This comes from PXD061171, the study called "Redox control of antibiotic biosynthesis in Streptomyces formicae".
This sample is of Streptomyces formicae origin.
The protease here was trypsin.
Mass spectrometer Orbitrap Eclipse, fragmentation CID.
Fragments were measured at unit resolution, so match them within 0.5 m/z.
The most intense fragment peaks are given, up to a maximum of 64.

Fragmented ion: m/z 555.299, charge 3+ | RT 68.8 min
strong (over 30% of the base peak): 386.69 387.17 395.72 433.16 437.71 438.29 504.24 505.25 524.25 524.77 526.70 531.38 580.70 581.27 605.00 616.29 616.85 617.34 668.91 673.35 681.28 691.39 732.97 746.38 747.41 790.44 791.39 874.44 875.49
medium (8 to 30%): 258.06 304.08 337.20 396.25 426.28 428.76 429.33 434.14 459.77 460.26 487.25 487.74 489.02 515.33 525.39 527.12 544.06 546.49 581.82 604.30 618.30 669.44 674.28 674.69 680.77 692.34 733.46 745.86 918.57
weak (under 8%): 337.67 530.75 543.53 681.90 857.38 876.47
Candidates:
1. (+304.21)-IDASVQELAEER, probability 99%
Modifications: a TMTpro tag on the N-terminus
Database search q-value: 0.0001
Measured neutral mass: 1662.875 Da
Peak identities: y2 = 304.08 | y7-H2O++ = 428.76 | y3 = 433.16 | y3 isotope = 434.14 | y7++ = 437.71 | b6++ = 459.77 | y8++ = 487.74 | y4 = 504.24 | y4 isotope = 505.25 | b2-H2O or b7-H2O++ = 515.33 | b7++ = 524.25 | y9++ = 530.75 | b8++ = 581.27 | b3 = 604.30 | b9++ = 616.29 | y5 = 617.34 | y5 isotope = 618.30 | b4-H2O = 673.35 | b4-H2O isotope = 674.28 | b10++ = 681.28 | b4 = 691.39 | b4 isotope = 692.34 | b11++ = 745.86 | y6 = 746.38 | b5 = 790.44 | y7-NH3 = 857.38 | y7 = 874.44 | b6 = 918.57